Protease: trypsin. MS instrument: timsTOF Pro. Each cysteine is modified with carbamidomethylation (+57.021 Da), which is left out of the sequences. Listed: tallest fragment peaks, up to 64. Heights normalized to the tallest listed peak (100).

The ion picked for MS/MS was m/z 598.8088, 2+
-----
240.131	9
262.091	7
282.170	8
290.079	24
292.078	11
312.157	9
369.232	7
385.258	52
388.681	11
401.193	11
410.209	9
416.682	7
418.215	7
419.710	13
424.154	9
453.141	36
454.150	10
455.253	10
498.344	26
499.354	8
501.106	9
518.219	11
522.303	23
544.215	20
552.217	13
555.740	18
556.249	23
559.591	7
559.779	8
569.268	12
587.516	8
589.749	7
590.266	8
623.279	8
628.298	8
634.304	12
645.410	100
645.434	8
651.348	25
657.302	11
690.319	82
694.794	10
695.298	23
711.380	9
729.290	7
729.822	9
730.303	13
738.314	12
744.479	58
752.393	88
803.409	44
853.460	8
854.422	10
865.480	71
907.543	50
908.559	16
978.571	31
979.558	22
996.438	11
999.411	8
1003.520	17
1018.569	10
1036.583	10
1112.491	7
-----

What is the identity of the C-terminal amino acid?
Residue: arginine (R).

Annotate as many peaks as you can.
b2: 290.079
y3: 385.258
YVF internal: 410.209
b3: 453.141
y4: 498.344
b4: 552.217
y5: 645.410
y6: 744.479
y7: 907.543
y8-H2O: 1018.569
y8: 1036.583

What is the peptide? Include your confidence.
{"CEYVFIPLR": "confident"}
Likely interfering peptide: GCILTELSFR/2 at m/z 598.31, with y4 522.303, y5 651.348, y6 752.393, y7 865.480, y8 978.571